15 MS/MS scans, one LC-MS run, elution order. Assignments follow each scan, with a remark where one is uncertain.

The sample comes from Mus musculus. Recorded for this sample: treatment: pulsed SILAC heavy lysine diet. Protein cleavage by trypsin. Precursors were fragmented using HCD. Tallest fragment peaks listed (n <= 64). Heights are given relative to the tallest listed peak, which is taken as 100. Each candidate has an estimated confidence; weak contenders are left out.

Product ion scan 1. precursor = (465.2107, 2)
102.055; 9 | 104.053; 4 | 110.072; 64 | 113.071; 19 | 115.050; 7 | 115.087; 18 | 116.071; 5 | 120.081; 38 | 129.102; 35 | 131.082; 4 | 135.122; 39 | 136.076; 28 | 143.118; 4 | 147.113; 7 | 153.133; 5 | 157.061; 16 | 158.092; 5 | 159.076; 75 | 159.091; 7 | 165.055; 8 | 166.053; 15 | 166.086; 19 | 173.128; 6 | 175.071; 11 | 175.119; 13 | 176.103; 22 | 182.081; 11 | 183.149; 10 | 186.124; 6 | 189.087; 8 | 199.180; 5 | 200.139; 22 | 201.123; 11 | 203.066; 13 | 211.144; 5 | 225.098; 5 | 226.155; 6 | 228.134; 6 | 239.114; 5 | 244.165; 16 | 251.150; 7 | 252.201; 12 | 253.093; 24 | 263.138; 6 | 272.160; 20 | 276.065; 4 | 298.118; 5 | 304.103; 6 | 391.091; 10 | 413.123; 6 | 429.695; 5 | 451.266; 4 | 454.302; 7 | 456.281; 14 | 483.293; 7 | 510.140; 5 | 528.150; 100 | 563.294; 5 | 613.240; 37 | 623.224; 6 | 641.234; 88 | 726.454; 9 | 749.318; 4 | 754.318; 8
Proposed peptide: none found

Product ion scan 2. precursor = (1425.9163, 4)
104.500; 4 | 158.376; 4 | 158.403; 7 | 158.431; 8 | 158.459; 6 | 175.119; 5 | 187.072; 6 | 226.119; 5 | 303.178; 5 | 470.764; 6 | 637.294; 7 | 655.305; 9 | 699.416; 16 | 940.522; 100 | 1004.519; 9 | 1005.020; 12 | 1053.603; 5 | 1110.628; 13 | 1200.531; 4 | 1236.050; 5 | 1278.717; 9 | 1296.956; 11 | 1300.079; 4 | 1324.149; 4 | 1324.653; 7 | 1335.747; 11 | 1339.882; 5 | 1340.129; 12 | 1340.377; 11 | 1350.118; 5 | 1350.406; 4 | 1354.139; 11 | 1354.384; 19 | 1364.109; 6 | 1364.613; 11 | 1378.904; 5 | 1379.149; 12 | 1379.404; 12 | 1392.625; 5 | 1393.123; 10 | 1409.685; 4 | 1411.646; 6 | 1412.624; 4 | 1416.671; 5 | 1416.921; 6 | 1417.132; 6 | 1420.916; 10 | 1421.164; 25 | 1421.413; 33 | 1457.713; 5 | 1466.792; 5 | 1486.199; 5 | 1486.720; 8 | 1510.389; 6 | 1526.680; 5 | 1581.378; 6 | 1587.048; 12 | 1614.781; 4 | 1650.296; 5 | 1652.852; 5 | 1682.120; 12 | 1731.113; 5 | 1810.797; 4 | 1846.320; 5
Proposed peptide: unknown

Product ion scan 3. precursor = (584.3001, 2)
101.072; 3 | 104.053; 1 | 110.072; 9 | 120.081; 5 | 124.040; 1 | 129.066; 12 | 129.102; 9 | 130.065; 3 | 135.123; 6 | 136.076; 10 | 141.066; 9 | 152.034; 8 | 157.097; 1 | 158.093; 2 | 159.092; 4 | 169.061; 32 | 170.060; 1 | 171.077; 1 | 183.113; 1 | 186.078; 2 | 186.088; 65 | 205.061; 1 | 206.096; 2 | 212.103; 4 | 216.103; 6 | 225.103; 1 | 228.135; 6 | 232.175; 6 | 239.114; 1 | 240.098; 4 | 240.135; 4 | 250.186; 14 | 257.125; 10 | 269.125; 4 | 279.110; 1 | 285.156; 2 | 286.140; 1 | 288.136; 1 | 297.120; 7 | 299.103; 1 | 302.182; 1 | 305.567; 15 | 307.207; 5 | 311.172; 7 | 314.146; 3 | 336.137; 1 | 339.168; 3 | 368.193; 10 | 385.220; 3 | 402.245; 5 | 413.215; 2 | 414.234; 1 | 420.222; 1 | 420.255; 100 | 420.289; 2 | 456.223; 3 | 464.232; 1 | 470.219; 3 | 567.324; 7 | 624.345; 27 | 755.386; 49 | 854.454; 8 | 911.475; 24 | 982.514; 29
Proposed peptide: no peptide assigned

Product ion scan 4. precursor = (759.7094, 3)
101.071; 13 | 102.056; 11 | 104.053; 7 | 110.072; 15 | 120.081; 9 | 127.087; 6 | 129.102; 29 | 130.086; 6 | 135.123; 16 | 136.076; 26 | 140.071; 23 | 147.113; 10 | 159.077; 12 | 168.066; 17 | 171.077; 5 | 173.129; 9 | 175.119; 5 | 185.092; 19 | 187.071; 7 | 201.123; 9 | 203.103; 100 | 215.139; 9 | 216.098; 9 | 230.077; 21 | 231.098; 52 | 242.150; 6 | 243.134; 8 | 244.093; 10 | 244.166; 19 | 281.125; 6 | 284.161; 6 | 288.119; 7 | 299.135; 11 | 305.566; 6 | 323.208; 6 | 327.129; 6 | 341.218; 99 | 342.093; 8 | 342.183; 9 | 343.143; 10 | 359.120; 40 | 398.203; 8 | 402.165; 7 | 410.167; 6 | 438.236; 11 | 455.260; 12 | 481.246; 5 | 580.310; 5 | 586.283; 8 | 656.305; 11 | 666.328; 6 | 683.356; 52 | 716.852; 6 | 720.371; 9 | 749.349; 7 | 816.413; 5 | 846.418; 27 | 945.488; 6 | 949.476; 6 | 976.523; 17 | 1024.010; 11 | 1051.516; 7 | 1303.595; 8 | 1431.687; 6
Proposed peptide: TEGGTTVTVKDDQVYPMNPPK, probability 99%
Calculated monoisotopic mass: 2276.0995 Da
Backbone bonds with an ion: 12 of 20
Fragment ions:
203.103,a2
341.218,y3
231.098,b2
683.356,y6
359.120,internal DDQ
129.102,y1-18
846.418,b9
136.076,Imm-Y
244.166,y2
101.071,Imm-Q
159.077,internal GT
455.260,y4
438.236,y4-17
102.056,Imm-E
1024.010,y19^2
147.113,y1
244.093,internal DQ
343.143,internal PMN
173.129,internal TV-28
342.183,y6^2
201.123,internal TV
216.098,internal GGT
586.283,y10-17^2
1303.595,y11
288.119,b3
104.053,Imm-M
187.071,internal EG
130.086,y1-17
945.488,y8
323.208,y3-18
666.328,y6-17
327.129,b4-18
1431.687,b14
816.413,y14^2

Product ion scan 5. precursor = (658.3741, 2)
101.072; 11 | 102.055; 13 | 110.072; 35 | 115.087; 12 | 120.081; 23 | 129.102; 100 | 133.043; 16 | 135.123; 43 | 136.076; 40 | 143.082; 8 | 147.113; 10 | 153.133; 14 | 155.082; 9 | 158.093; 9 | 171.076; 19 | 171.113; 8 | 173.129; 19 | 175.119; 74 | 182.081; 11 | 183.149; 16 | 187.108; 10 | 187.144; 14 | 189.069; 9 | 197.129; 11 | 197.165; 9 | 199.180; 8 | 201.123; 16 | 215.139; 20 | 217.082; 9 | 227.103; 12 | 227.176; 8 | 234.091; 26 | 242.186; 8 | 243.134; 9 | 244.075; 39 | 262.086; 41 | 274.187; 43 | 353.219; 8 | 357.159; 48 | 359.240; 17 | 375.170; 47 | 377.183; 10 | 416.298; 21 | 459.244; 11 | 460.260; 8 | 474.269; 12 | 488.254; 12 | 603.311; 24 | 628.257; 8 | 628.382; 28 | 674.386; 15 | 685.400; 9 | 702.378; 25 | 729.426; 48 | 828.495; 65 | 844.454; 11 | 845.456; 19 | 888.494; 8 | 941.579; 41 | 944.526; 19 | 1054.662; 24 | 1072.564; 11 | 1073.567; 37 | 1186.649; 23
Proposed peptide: C[Carbamidomethyl]TLLVTPDLKR, probability 99%
Calculated monoisotopic mass: 1314.7330 Da
Backbone bonds with an ion: 7 of 10
Fragment ions:
175.119,y1
828.495,y7
729.426,y6
357.159,b3-18
375.170,b3
941.579,y8
262.086,b2
244.075,b2-18
628.382,y5
234.091,a2
1054.662,y9
416.298,y3
133.043,a1
488.254,b4
158.093,y1-17
460.260,a4

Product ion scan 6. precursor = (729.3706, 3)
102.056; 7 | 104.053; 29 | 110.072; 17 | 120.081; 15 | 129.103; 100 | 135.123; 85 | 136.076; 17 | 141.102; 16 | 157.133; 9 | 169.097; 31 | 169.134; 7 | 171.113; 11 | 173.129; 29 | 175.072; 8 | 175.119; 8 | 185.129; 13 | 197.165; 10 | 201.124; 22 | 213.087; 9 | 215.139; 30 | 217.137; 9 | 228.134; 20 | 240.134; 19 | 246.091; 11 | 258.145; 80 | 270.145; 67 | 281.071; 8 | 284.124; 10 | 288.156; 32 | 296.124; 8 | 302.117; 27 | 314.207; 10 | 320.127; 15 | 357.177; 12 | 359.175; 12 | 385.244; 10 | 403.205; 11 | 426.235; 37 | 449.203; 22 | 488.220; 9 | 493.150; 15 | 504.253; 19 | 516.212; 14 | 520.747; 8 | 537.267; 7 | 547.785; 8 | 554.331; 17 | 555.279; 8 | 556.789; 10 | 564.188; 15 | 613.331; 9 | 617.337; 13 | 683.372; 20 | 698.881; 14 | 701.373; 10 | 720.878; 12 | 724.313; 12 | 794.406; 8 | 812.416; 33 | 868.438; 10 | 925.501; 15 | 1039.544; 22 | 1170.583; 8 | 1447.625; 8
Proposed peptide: no peptide assigned

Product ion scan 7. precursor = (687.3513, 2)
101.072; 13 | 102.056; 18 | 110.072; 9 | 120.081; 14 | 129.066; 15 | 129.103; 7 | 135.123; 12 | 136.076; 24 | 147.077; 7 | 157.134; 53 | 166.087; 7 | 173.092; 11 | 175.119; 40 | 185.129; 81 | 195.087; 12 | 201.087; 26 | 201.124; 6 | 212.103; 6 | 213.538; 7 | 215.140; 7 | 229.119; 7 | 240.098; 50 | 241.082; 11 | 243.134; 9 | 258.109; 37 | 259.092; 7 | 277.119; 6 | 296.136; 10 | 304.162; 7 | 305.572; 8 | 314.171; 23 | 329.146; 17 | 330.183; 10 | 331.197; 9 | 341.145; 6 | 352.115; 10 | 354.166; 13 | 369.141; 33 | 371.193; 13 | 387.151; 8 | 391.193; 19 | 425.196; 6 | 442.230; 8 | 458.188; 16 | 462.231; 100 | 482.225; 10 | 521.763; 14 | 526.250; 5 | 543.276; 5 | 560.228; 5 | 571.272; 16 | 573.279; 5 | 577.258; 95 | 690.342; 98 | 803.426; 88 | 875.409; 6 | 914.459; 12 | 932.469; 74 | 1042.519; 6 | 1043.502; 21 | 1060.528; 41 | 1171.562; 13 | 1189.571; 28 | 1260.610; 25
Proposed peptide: IAEQELLDASER, probability 99%
Calculated monoisotopic mass: 1372.6834 Da
Backbone bonds with an ion: 11 of 11
Fragment ions:
462.231,y4
690.342,y6
577.258,y5
803.426,y7
185.129,b2
932.469,y8
157.134,a2
240.098,internal EQ-18
1060.528,y9
175.119,y1
258.109,internal EQ
369.141,internal EQE-18
1189.571,y10
201.087,internal AE
1260.610,y11
314.171,b3
1043.502,y9-17
391.193,y3
102.056,Imm-E
329.146,internal AEQ
571.272,b5
458.188,internal AEQE
521.763,y9-18^2
101.072,Imm-Q
1171.562,y10-18
371.193,internal QEL
914.459,y8-18
173.092,internal AE-28
243.134,internal EL
442.230,b4
387.151,internal EQE
229.119,internal LD
215.140,internal EL-28
304.162,y2
201.124,internal LD-28
1042.519,y9-18
543.276,a5
560.228,y5-17

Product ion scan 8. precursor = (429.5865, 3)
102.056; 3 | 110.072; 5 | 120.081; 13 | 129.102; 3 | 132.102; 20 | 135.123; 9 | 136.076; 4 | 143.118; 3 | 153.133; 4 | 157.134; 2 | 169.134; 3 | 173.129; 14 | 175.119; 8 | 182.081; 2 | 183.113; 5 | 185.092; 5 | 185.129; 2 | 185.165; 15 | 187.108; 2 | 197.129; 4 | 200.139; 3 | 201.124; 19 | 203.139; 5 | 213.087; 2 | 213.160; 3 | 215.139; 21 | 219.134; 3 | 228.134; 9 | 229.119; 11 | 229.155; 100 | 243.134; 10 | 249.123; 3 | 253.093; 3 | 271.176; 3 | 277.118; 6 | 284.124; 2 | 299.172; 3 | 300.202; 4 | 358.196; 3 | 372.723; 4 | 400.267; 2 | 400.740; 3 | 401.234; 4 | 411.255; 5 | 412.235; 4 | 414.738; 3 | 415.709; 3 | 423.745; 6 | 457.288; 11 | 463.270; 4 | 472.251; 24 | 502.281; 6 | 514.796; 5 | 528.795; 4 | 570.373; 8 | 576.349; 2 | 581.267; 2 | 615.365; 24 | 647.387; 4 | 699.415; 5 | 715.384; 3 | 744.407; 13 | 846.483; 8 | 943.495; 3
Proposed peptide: IVEVFEIGPKR, probability 99%
Calculated monoisotopic mass: 1285.7394 Da
Backbone bonds with an ion: 7 of 10
Fragment ions:
185.165,a2
120.081,Imm-F
457.288,y4
570.373,y5
175.119,y1
846.483,y7
423.745,y7^2
699.415,y6
528.795,y9-18^2
213.160,b2
414.738,y7-18^2
102.056,Imm-E
400.267,y3

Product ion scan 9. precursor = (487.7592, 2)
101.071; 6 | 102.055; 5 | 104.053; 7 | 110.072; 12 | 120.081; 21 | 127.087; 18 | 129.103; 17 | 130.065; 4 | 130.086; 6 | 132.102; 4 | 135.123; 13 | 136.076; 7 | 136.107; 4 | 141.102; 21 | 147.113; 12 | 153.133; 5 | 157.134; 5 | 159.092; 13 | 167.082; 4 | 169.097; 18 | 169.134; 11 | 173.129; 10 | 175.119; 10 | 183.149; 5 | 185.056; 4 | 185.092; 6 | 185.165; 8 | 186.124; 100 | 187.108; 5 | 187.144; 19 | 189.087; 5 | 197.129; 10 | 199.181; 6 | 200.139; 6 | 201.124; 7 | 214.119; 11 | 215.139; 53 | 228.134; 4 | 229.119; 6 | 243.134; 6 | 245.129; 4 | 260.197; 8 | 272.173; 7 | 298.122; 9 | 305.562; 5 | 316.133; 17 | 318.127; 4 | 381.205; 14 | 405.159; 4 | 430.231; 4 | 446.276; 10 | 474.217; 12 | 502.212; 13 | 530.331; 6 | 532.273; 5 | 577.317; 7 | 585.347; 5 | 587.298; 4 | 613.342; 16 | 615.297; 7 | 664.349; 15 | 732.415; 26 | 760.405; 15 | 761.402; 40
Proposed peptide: LTLDDIER, probability 35%
Fragment ions:
215.139,b2
187.144,a2
197.129,b2-18
175.119,y1
102.055,Imm-E
532.273,y4

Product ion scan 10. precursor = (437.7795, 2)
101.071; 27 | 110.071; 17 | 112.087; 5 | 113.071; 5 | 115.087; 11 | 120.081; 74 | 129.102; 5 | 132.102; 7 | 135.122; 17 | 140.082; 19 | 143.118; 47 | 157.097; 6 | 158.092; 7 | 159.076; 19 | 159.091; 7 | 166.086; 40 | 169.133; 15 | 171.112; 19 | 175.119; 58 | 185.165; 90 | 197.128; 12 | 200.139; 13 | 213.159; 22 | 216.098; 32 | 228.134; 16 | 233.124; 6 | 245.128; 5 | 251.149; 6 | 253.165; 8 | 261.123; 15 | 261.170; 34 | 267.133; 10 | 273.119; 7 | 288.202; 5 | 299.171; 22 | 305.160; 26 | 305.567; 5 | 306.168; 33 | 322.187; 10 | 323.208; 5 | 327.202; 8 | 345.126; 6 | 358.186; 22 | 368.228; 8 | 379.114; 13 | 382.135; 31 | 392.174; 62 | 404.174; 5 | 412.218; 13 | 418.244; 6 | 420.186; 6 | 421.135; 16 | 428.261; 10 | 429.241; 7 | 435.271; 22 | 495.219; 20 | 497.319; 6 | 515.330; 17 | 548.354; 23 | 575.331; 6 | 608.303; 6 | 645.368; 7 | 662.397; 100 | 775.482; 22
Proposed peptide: VLNFLIR, probability 35% or VLNFLLR, probability 35%
Leucine and isoleucine cannot be told apart here.
Fragment ions (first sequence):
662.397,y5
185.165,a2
120.081,Imm-F
175.119,y1
548.354,y4
775.482,y6
213.159,b2
327.202,b3
158.092,y1-17
645.368,y5-17
288.202,y2
112.087,Imm-R-17

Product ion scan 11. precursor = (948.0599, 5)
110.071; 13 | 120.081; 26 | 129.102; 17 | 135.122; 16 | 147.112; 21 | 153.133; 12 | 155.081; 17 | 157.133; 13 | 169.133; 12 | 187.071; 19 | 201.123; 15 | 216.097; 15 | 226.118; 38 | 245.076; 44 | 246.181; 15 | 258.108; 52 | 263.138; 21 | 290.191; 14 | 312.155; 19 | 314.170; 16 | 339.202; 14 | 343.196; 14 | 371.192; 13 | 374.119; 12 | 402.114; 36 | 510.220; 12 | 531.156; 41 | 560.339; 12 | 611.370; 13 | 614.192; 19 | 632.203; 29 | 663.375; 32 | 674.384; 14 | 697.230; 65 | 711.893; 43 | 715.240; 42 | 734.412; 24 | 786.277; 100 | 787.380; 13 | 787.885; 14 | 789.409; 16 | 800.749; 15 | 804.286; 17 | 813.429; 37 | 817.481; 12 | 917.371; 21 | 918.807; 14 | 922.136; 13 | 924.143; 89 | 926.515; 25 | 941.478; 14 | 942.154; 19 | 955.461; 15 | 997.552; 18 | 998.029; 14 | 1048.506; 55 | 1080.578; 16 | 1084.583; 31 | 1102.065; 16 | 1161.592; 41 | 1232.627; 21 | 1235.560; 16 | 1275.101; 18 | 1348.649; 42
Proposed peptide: no confident match

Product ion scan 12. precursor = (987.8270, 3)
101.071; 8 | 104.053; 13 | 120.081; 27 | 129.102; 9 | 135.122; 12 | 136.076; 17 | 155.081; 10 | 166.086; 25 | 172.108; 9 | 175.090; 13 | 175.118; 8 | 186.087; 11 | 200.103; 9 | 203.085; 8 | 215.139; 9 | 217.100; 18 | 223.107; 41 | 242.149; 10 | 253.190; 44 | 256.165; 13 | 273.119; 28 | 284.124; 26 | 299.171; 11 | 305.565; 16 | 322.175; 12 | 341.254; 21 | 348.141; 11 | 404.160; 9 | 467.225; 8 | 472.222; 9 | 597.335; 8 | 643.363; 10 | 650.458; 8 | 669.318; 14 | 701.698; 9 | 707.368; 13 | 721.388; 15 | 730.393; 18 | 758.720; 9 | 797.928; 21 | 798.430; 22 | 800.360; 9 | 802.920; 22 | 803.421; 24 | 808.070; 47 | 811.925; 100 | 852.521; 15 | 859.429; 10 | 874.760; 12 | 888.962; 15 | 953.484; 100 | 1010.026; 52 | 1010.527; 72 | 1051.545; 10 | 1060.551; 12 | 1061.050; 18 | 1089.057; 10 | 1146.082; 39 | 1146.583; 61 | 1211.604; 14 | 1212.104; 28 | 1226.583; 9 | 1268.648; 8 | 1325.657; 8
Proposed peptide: unidentified

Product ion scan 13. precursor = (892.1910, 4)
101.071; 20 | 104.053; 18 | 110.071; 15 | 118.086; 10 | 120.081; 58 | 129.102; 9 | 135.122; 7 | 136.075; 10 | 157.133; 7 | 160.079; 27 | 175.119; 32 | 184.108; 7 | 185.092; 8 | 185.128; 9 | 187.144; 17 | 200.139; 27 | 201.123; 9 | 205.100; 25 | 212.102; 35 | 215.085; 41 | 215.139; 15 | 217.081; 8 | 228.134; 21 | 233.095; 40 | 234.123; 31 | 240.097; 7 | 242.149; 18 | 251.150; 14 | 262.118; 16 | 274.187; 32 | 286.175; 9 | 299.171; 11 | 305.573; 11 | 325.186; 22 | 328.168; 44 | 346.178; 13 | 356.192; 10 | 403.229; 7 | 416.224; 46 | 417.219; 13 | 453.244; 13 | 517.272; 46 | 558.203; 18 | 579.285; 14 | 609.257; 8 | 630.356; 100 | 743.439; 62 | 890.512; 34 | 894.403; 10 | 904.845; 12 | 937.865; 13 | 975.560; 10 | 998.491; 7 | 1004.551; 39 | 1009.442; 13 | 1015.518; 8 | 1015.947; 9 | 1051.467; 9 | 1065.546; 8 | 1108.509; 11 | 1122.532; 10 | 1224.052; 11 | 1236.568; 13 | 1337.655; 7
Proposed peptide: no confident match

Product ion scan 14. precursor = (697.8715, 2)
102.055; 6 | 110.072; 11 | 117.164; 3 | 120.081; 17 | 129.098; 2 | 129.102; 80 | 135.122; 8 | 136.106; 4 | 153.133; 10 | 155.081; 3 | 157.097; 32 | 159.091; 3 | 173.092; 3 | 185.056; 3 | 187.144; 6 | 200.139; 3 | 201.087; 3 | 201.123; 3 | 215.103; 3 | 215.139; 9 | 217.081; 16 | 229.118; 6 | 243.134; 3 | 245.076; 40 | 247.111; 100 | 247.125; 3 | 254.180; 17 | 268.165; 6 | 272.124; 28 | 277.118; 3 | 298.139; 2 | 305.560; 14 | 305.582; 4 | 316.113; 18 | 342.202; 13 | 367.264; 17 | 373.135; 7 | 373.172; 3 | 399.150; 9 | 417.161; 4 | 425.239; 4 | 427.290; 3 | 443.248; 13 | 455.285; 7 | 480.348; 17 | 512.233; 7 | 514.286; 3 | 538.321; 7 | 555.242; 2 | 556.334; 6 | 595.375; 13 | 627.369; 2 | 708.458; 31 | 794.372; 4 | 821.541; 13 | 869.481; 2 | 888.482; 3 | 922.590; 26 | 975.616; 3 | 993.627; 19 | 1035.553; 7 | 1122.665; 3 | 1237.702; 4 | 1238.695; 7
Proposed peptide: no confident match

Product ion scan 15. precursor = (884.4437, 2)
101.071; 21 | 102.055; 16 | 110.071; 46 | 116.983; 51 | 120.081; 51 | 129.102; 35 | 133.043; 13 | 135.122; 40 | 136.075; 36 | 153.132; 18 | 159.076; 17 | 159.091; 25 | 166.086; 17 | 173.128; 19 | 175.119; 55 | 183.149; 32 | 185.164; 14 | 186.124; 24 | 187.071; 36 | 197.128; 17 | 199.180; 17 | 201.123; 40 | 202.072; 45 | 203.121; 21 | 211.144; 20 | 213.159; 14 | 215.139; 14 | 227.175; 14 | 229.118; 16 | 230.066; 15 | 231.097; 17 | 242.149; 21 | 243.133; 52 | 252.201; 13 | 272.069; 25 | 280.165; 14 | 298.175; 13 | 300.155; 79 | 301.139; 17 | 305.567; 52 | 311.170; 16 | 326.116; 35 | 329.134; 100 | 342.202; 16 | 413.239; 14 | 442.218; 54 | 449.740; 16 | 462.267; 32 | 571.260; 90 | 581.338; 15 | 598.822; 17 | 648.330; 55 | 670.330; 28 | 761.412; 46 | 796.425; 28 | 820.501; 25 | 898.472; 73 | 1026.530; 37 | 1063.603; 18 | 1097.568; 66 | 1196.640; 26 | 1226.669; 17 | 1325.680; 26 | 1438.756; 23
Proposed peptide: no peptide assigned